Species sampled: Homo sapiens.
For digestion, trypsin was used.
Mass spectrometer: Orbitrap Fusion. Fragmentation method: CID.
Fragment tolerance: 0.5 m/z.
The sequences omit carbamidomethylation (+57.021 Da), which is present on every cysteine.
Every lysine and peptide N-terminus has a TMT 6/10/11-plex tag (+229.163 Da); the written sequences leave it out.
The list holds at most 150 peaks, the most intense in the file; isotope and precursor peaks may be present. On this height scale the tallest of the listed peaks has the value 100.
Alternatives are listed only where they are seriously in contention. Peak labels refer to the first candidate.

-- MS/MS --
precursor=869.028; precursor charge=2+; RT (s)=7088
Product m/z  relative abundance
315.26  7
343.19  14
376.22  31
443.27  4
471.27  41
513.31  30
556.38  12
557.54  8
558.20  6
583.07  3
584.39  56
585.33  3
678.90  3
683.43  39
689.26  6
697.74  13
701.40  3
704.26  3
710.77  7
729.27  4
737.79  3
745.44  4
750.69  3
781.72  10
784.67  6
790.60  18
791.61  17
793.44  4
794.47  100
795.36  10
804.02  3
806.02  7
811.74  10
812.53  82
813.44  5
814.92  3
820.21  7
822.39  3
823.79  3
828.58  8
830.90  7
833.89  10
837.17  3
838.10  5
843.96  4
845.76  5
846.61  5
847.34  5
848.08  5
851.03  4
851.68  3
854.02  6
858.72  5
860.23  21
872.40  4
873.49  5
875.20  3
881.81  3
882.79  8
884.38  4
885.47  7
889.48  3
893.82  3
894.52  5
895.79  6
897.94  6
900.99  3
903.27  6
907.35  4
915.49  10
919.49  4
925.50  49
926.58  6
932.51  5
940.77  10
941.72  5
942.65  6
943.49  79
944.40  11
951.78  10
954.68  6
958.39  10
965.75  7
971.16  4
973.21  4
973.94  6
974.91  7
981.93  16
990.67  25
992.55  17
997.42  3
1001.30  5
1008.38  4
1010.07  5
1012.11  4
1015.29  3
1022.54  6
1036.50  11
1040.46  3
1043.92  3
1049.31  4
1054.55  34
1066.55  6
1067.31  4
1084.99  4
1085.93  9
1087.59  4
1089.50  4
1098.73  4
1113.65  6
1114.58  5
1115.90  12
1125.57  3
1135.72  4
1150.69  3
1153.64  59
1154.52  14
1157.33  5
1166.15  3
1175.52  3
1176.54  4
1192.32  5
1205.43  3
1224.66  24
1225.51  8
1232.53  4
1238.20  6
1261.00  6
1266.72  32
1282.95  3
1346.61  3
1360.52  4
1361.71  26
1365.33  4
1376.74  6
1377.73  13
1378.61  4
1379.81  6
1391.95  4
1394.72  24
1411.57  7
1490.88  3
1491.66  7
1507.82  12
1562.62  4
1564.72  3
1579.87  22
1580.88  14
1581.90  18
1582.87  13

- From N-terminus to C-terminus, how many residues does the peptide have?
  The peptide has 11 residues.

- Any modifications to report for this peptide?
  No.

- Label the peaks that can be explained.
  376.22 is y1 +K; 513.31 is y2 +H; 794.47 is y5 +PLA; 925.50 is y6 +M; 1054.55 is y7 +E; 1153.64 is y8 +V; 1266.72 is y9 +I; 1394.72 is y10 +Q; 343.19 is b1 +L; 471.27 is b2 +Q; 683.43 is b4 +IV; 812.53 is b5 +E; 943.49 is b6 +M; 1040.46 is b7 +P; 1224.66 is b9 +LA; 1361.71 is b10 +H; 1036.50 is y7-H2O; 1376.74 is y10-H2O; 1377.73 is y10-NH3; 1022.54 is b7-H2O; 315.26 is a1; 443.27 is a2; 556.38 is a3; 915.49 is a6; 584.39 is b3 or y3; 860.23 is precursor-H2O(2+); 795.36 is y5+i; 813.44 is b5+i; 944.40 is b6+i; 1154.52 is y8+i; 1225.51 is b9+i; 1378.61 is y10-NH3+i

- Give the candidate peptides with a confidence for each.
  LQIVEMPLAHK
Probability correct: 99%
Other possibilities: none in contention

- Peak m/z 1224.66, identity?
  m/z 1224.66 represents b9, namely the first 9 residues (LQIVEMPLA), charge 1+.